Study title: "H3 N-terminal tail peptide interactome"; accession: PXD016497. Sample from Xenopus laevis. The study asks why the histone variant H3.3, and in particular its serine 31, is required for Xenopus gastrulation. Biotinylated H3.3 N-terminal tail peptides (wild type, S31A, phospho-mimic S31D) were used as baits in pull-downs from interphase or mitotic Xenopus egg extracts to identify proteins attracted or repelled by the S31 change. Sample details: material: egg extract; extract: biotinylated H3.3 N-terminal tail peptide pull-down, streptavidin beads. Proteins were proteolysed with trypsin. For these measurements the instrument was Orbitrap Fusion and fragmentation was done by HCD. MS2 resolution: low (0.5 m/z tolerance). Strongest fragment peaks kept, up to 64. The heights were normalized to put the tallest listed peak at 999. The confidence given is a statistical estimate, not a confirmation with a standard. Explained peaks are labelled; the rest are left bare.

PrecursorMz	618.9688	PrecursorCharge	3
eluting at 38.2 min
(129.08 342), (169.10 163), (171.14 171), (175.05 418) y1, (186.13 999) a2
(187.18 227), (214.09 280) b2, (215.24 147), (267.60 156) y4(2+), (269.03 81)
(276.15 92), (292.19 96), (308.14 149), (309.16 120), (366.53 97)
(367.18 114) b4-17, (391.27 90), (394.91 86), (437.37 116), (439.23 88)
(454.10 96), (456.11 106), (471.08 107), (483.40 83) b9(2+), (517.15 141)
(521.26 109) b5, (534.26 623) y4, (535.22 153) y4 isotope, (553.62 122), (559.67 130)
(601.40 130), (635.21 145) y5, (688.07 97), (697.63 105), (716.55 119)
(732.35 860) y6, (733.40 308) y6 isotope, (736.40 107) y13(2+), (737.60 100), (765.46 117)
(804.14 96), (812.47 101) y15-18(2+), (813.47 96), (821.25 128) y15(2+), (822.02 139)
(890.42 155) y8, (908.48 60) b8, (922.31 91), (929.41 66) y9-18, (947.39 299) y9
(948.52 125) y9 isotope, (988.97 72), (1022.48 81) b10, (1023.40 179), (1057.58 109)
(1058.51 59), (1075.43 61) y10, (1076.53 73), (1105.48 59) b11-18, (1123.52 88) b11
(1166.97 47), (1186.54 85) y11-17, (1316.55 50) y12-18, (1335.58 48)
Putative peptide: NVLGHMQQGGTPTPFDR
ID confidence: 99%
Modified residues: none
Theoretical neutral mass: 1853.8843 Da
Share of listed intensity explained: 56%
Bond coverage: 11 of 16
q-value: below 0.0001
Measured neutral mass: 1853.885 Da
Order not shown by the fragments: N1-V2, L3-G4, M6-Q7, P14-D16